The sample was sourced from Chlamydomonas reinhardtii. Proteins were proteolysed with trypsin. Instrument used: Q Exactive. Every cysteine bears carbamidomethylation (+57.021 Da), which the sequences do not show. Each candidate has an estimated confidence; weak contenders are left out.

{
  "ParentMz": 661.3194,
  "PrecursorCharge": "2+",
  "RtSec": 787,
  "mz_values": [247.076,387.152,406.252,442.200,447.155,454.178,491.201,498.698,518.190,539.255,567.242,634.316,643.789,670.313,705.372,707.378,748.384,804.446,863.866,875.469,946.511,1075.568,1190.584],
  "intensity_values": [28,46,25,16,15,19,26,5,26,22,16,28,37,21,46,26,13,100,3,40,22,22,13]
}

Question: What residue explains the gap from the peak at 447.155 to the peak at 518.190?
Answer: Observed difference: 71.035. Matching residue: alanine (A). Residue mass: 71.037.

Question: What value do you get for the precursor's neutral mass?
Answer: The m/z less the proton mass (1.00728), all multiplied by 2, is 1320.624 Da.

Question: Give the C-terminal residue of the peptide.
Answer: Lysine, written K.

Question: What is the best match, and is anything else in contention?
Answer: MDEAAVANNMKK
Est. probability: 99%

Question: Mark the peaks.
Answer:
  406.25 y3
  705.37 y6
  804.45 y7
  875.47 y8
  946.51 y9
  1075.57 y10
  1190.58 y11
  247.08 b2
  447.16 b4
  518.19 b5
  387.15 int. DEAA

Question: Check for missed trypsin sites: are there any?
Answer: 1 missed: after K11.

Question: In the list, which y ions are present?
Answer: y3, y6, y7, y8, y9, y10 and y11.

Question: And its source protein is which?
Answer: Uncharacterized protein (CHLRE_08g382950v5, A8IZ27), residues 33 to 44.

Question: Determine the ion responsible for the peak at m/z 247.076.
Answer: The identity of the m/z 247.076 peak is b2: the first 2 residues (MD), charge 1+.